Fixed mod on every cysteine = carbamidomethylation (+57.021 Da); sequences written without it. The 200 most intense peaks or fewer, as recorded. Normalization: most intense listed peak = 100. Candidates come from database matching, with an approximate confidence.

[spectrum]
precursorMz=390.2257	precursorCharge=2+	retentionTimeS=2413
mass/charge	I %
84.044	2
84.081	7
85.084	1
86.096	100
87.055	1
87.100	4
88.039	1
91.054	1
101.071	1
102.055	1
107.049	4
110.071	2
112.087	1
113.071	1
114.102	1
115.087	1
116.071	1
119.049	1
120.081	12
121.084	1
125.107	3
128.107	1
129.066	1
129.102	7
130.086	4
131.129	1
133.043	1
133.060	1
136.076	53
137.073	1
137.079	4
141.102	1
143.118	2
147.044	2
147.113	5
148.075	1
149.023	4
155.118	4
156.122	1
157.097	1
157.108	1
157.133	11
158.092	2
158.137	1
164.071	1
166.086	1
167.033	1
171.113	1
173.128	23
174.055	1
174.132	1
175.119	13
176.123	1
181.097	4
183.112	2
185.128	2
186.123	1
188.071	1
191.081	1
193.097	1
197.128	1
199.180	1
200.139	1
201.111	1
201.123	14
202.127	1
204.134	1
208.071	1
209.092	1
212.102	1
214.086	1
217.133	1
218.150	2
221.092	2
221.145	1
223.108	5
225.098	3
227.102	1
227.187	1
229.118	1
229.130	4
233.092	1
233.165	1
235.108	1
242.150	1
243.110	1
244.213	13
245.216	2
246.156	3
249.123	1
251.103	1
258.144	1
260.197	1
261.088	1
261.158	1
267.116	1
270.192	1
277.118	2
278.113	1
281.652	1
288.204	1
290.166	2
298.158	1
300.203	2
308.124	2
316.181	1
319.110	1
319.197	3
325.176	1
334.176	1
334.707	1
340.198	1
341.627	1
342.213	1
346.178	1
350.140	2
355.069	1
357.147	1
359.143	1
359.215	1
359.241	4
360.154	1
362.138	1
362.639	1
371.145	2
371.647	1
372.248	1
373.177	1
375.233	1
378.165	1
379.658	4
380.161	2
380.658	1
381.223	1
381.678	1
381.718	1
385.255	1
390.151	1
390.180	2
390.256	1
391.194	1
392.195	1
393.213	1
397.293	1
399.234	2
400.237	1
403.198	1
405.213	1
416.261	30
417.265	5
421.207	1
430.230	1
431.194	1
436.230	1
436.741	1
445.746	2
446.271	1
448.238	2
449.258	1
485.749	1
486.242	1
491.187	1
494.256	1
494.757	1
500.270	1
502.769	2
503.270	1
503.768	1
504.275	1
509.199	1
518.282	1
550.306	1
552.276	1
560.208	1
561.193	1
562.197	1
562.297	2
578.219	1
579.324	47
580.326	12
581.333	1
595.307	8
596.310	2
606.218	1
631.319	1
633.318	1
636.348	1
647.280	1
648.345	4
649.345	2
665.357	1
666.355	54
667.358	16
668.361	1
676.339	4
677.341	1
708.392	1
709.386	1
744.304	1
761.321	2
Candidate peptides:
- LSYGIAR | 99%
Mods: none
Error: +4.0 ppm
Matched intensity: 67%
Protein match: GH15-like domain-containing protein (EHI_044370, C4M784)
Position in protein: 562-568
Taxon: Entamoeba histolytica
Measured neutral mass: 778.437 Da
Order not shown by the fragments: none
Marked peaks: y(1) at 175.119 | y(2) at 246.156 | y(3) at 359.241 | y(4) at 416.261 | y(5) at 579.324 | y(5)++ at 290.166 | y(6) at 666.355 | b(2) at 201.123 | b(4) at 421.207 | y(1)-H2O at 157.108 | y(1)-NH3 at 158.092 | y(2)-NH3 at 229.130 | y(3)-NH3 at 342.213 | y(4)-NH3 at 399.234 | y(5)-NH3 at 562.297 | y(5)-NH3++ at 281.652 | y(6)-H2O at 648.345 | b(2)-H2O at 183.112 | b(3)-H2O at 346.178 | b(4)-H2O at 403.198 | a(2) at 173.128 | a(4) at 393.213 | parent-H2O++ at 381.223 | int. GI-CO at 143.118 | int. GI at 171.113 | int. YG-CO at 193.097 | int. YG at 221.092 | int. SY-CO at 223.108 | int. SY-H2O at 233.092 | int. GIA at 242.150 | int. SY at 251.103 | int. SYG at 308.124 | int. YGI at 334.176 | int. YGIA at 405.213 | immonium L/I at 86.096 | immonium R-NH3 at 112.087 | immonium Y at 136.076 | immonium L/I M+1 at 87.100 | immonium Y M+1 at 137.079 | a(2) M+1 at 174.132 | y(1) M+1 at 176.123 | b(2) M+1 at 202.127 | y(4)-NH3 M+1 at 400.237 | y(4) M+1 at 417.265 | y(5) M+1 at 580.326 | y(5) M+2 at 581.333 | y(6)-H2O M+1 at 649.345 | y(6) M+1 at 667.358 | y(6) M+2 at 668.361
Likely interfering peptide: ALFETAK, 2+, precursor 390.22. Ions: y(1) at 147.113 | b(2) at 185.128 | y(2) at 218.150 | y(3) at 319.197 | y(4) at 448.238 | y(5) at 595.307 | y(6) at 708.392

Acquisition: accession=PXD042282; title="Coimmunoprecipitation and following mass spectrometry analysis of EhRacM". The origin of the sample is Entamoeba histolytica HM-1:IMSS. Recorded for this sample: strain: HM-1:IMSS; material: trophozoites; genotype: empty vector (pEhEx-HA mock); treatment: DSP crosslinking; medium: BIS medium; extract: anti-HA co-immunoprecipitation eluate. Proteolytic enzyme: trypsin. The data come from Orbitrap Fusion Lumos.